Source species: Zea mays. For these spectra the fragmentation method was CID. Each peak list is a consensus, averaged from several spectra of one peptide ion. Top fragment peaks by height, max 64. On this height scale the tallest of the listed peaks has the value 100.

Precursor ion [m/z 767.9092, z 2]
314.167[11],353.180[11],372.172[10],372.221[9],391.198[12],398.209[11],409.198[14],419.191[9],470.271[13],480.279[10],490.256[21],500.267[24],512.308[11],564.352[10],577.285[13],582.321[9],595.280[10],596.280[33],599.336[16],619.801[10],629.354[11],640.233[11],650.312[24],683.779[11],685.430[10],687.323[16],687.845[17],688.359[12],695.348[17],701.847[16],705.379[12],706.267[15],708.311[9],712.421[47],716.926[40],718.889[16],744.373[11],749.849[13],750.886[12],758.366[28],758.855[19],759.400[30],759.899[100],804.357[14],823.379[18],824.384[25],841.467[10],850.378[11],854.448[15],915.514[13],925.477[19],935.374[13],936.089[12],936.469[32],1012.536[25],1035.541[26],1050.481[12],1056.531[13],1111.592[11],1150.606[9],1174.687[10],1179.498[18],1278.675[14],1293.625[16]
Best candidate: KLEEVLEVYEQR
Estimated confidence: near certain
Alternative assignments: none in contention
Elemental formula: C68H111N17O23; Monoisotopic mass: 1533.8039 Da
Fragment ions:
314.167[11] unknown,353.180[11] unknown,372.172[10] internal LEE,372.221[9] unknown,391.198[12] unknown,398.209[11] unknown,409.198[14] unknown,419.191[9] unknown,470.271[13] unknown,480.279[10] unknown,490.256[21] unknown,500.267[24] b_4,512.308[11] unknown,564.352[10] unknown,577.285[13] unknown,582.321[9] unknown,595.280[10] y_4,596.280[33] unknown,599.336[16] b_5,619.801[10] unknown,629.354[11] unknown,640.233[11] unknown,650.312[24] unknown,683.779[11] unknown,685.430[10] unknown,687.323[16] unknown,687.845[17] unknown,688.359[12] unknown,695.348[17] y_11-NH3++,701.847[16] unknown,705.379[12] unknown,706.267[15] unknown,708.311[9] unknown,712.421[47] b_6,716.926[40] unknown,718.889[16] unknown,744.373[11] unknown,749.849[13] unknown,750.886[12] unknown,758.366[28] unknown,758.855[19] unknown,759.400[30] precursor-NH3++,759.899[100] unknown,804.357[14] unknown,823.379[18] y_6,824.384[25] unknown,841.467[10] b_7,850.378[11] unknown,854.448[15] unknown,915.514[13] unknown,925.477[19] unknown,935.374[13] unknown,936.089[12] unknown,936.469[32] y_7,1012.536[25] unknown,1035.541[26] y_8,1050.481[12] unknown,1056.531[13] unknown,1111.592[11] unknown,1150.606[9] unknown,1174.687[10] unknown,1179.498[18] unknown,1278.675[14] unknown,1293.625[16] y_10